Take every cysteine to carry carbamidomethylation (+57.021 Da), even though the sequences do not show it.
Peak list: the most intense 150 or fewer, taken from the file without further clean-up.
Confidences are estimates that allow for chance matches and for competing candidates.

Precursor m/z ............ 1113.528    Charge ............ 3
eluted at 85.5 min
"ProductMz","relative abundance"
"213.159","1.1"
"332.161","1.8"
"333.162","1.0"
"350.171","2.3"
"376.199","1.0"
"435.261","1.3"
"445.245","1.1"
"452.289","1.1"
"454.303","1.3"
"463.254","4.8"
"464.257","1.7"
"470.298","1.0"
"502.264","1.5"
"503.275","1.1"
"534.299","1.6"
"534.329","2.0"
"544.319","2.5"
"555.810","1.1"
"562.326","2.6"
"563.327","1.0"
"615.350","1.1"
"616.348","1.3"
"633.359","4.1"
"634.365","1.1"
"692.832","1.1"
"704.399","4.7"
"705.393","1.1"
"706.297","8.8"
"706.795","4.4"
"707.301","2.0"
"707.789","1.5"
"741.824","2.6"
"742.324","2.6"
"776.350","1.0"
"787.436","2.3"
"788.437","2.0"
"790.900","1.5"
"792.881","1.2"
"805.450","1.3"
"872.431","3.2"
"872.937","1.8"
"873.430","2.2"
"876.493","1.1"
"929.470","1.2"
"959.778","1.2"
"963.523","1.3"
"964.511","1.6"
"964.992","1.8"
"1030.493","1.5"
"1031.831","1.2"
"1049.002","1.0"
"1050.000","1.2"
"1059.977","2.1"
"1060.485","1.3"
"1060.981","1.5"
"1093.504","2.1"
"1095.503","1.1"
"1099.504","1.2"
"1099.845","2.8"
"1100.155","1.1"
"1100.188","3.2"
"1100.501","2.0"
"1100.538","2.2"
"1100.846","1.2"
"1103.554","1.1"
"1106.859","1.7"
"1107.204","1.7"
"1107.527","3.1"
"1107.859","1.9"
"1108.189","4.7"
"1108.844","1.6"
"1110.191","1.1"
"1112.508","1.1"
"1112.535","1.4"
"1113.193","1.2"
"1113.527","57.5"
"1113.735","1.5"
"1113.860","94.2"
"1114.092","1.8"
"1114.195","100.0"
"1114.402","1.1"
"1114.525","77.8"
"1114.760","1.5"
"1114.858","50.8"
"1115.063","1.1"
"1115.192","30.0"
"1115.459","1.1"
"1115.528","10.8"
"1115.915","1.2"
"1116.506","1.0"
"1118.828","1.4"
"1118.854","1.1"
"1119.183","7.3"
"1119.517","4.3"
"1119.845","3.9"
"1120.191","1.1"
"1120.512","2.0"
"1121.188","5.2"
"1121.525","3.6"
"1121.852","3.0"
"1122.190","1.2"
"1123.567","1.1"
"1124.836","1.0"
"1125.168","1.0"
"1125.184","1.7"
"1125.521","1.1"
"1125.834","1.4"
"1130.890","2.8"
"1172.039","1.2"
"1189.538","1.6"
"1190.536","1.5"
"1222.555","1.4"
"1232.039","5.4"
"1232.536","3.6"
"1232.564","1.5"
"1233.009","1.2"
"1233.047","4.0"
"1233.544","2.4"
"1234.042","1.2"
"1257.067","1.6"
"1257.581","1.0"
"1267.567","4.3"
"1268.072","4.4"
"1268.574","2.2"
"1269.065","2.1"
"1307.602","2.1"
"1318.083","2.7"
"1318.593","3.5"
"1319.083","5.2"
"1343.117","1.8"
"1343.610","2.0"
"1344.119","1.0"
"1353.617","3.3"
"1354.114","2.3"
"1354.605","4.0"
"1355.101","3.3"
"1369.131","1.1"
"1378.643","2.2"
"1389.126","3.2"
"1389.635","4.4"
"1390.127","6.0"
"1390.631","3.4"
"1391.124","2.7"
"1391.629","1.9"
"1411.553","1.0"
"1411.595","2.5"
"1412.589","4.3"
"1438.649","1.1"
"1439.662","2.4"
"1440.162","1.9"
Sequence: YSVIVAATASDAAPLQYLAPYSGCAMGEHFR + a sodium ion in place of a proton (+21.982 Da) (site open) [uncertain, 40%]; else other [uncertain, 60%]
Explained peaks: 1114.195 precursor^3 M+2 | 1113.860 precursor^3 M+1 | 1114.525 precursor^3 M+3 | 1113.527 precursor^3 | 706.297 y(12)^2 | 1390.127 y(26)^2 M+2 | 1232.039 y(22)^2 | 1319.083 y(24)^2 M+2 | 463.254 b(4) | 704.399 b(7) | 706.795 y(12)^2 M+1 | 1389.635 y(26)^2 M+1 | 1268.072 y(23)^2 M+1 | 1267.567 y(23)^2 | 633.359 b(6) | 1233.047 y(22)^2 M+2 | 1354.605 y(25)^2 M+2 | 1232.536 y(22)^2 M+1 | 1318.593 y(24)^2 M+1 | 1390.631 y(26)^2 M+3 | 1355.101 y(25)^2 M+3 | 1353.617 y(25)^2 | 1389.126 y(26)^2 | 1318.083 y(24)^2 | 562.326 b(5) | 742.324 y(13)^2 M+1 | 741.824 y(13)^2 | 544.319 b(5)-H2O | 1411.595 y(12) | 1233.544 y(22)^2 M+3 | 787.436 b(8)-H2O | 1354.114 y(25)^2 M+1 | 350.171 b(3) | 1268.574 y(23)^2 M+2 | 1100.538 b(11) | 1269.065 y(23)^2 M+3 | 707.301 y(12)^2 M+2 | 788.437 b(8)-H2O M+1 | 534.329 a(5) | 332.161 b(3)-H2O | 464.257 b(4) M+1 | 502.264 internal PLQY | 963.523 b(10) | 435.261 a(4) | 805.450 b(8) | 445.245 b(4)-H2O | 876.493 b(9) | 1438.649 y(27)^2 | 634.365 b(6) M+1 | 615.350 b(6)-H2O | 776.350 y(6) | 563.327 b(5) M+1 | 1049.002 y(18)^2

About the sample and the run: Species: Adineta vaga. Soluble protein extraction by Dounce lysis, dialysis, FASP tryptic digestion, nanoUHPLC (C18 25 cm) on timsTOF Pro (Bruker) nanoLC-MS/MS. Experimental condition: material: whole animal soluble protein extract. Protein cleavage by trypsin. Spectrometer: timsTOF Pro.